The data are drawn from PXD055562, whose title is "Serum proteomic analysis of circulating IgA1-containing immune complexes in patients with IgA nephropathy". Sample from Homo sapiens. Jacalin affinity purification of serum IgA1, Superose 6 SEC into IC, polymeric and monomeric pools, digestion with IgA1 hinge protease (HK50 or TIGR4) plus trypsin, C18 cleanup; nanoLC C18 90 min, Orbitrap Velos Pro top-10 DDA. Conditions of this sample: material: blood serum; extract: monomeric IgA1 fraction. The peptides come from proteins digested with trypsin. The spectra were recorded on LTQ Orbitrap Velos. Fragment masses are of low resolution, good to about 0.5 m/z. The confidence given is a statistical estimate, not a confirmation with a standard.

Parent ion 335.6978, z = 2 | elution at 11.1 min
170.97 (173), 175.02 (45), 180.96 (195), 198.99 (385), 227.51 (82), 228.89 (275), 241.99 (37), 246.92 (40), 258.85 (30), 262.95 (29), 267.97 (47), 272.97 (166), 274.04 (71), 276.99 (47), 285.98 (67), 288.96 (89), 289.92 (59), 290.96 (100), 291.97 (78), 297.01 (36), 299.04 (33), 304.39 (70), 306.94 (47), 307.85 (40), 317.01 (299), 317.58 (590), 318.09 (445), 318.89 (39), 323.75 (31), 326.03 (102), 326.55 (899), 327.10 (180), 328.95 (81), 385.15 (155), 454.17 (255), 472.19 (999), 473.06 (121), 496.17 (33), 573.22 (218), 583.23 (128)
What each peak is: 317.01 -> y3, 297.01 -> b3, 170.97 -> y2-H2O, 326.55 -> p-H2O 2+
Putative IDs:
- QAPGKGL - fair
Neutral mass: 669.381 Da